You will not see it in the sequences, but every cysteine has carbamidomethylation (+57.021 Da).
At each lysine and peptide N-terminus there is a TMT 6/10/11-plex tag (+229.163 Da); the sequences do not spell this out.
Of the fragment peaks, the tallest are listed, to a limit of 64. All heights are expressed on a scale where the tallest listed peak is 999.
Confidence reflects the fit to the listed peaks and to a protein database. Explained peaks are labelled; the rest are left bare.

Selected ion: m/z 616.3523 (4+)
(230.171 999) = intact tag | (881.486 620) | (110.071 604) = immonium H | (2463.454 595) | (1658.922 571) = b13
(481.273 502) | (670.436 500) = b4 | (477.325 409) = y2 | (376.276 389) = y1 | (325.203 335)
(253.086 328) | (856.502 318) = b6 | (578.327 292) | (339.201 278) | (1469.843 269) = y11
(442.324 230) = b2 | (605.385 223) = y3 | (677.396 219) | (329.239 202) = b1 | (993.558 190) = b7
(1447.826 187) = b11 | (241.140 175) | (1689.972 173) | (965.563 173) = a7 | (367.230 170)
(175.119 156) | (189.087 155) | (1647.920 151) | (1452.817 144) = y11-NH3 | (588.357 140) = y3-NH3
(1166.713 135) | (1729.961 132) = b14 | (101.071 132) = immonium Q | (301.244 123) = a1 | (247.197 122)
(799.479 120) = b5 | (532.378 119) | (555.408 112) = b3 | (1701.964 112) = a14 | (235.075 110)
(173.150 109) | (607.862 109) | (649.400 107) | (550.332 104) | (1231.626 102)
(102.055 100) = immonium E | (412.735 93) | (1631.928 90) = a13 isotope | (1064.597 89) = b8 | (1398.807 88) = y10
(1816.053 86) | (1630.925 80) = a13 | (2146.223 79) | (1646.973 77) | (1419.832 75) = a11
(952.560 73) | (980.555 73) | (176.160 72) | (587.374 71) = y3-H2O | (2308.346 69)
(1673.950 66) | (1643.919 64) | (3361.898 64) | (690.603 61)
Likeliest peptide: VILDEGHAIRNPNAQQTK
Assignment confidence: 0.99
Formula: C101[13C]8H182N30[15N]2O32 | Precursor mass error: -0.2 ppm | Share of listed intensity explained: 53% | Bonds covered: 14 of 17 | Protein match: Helicase-like transcription factor (HLTF, Q14527) | Residues: 554-571 | Protein's organism: Homo sapiens | Precursor neutral mass: 2461.380 Da

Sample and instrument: The sample is from Homo sapiens. Sample details: strain: iPSC line with NKX2-1 GFP and SFTPC tdTomato reporters; material: iPSC-derived alveolar epithelial type 2 cells; genotype: doxycycline-inducible KRAS G12D in AAVS1; extract: whole proteome; tmt mix: doxycycline vs vehicle. Digestion: trypsin. Instrument for these spectra: Q Exactive HF-X. The peak lists were processed by MaxQuant, which moves fragments of known charge to their 1+ m/z.